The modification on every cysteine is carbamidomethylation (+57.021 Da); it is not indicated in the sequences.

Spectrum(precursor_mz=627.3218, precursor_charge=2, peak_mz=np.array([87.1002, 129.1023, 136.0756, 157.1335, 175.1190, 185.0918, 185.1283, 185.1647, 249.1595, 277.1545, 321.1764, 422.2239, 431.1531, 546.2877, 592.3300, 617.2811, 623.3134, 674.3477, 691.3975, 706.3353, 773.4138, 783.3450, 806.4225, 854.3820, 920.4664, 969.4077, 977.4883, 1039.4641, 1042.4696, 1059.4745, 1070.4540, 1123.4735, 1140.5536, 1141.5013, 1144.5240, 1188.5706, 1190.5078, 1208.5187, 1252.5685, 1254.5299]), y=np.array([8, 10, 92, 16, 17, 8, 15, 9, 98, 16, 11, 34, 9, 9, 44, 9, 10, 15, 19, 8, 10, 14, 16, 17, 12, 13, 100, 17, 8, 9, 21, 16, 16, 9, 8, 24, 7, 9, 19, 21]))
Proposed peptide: LYGNDVGITSSK
Confidence in the match: confident
Mods: none
Molecular formula: C54H88N14O20
Bond coverage: 8 of 11
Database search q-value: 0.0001
Protein: ABC efflux transporter, FtsX-domain permease protein (NCAV_1625, A0A2K5AT08)
Location: 254-265
Species: Candidatus Nitrosocaldus
Observed mass: 1252.629 Da
Fragment annotation:
y10 977.49
a2 249.16
imm Y 136.08
y6 592.33
y4 422.22
y7 691.40
y8 806.42
b2 277.15
y11 1140.55
y9 920.47
y3 321.18
y1-H2O 129.10

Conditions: Origin (species): Candidatus Nitrosocaldus cavascurensis. The study investigates the subunit composition of the archaeal ammonia monooxygenase (AMO) complex using blue-native PAGE complexome profiling of membrane protein complexes. This dataset covers the thermophilic ammonia-oxidizing archaeon Nitrosocaldus cavascurensis, grown as a bioreactor batch culture; selected gel bands from one membrane preparation were analysed by mass spectrometry. Sample conditions: material: cell membrane fraction; medium: freshwater medium with 1 mM ammonium chloride and 1 mM pyruvate; setting: bioreactor batch culture at 68 °C, pH 7.0; extract: n-dodecyl-beta-D-maltoside solubilized membrane proteins, blue-native PAGE gel bands. The proteins underwent trypsin digestion. Data were collected on Q Exactive HF. Multiply charged fragments may be listed at their singly charged m/z, since the data were charge-deconvoluted.